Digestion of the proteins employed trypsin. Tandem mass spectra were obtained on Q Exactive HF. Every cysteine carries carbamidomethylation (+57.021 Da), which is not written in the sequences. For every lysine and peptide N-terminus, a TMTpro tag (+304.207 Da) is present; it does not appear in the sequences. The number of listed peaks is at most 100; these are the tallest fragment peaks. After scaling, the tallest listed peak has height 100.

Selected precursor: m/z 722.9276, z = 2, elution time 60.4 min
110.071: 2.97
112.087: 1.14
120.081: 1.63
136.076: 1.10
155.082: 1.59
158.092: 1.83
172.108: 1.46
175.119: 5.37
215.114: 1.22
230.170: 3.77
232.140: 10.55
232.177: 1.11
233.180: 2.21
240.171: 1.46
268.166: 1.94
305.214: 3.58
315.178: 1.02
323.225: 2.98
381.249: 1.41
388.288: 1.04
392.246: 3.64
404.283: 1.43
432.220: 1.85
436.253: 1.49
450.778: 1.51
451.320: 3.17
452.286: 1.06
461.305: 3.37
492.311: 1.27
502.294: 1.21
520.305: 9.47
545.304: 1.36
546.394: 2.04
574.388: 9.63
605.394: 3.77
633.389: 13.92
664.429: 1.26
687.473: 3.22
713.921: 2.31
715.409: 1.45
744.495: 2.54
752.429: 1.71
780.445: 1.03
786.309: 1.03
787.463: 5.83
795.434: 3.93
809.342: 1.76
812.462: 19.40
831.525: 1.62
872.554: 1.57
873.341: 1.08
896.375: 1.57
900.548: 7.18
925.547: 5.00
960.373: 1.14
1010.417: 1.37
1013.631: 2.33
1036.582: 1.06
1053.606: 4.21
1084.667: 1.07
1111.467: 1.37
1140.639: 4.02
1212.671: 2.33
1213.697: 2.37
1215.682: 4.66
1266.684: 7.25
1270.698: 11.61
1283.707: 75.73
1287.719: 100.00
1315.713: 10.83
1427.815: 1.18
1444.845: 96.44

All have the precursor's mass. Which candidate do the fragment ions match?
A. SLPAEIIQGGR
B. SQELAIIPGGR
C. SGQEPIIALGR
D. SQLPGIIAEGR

D - SQLPGIIAEGR. b and y ions that find a matching peak: 5 for A, 7 for B, 5 for C and 15 for D.

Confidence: 0.99
Ion assignments:
112.087 → imm R-NH3
158.092 → y1-NH3
175.119 → y1
215.114 → y2-NH3
232.140 → y2
268.166 → internal LPG
305.214 → intact tag
381.249 → internal LPGI
392.246 → b1
432.220 → y4
452.286 → internal PGIIA
492.311 → a2
502.294 → b2-H2O
520.305 → b2
545.304 → y5
605.394 → a3
633.389 → b3
713.921 → p-H2O^2
715.409 → y7
787.463 → b5
795.434 → y8-NH3
812.462 → y8
872.554 → a6
900.548 → b6
925.547 → y9
1013.631 → b7
1036.582 → y10-NH3
1053.606 → y10
1084.667 → b8
1444.845 → p